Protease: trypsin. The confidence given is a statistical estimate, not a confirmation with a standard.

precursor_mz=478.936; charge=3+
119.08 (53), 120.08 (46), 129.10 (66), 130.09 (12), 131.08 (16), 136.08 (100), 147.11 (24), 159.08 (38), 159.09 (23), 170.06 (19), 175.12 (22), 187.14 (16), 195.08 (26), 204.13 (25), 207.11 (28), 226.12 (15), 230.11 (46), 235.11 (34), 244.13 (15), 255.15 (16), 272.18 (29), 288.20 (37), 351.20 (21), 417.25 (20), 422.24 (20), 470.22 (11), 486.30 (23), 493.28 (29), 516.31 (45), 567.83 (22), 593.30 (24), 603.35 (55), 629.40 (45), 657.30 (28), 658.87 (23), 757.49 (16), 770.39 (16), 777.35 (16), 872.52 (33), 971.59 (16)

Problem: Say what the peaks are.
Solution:
136.08 → Imm-Y
175.12 → y1
230.11 → b2
288.20 → y2
417.25 → y3
516.31 → y4
603.35 → y10++
629.40 → y5
658.87 → y11-NH3++
757.49 → y6
872.52 → y7

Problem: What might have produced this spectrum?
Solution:
#1 TQGYIDKLVELR (99%)
Probable co-eluting peptide: DAPHLDGAYAAFGK [z=3] - y1 147.11, y2 204.13, y3 351.20, y4 422.24, y5 493.28, b8 777.35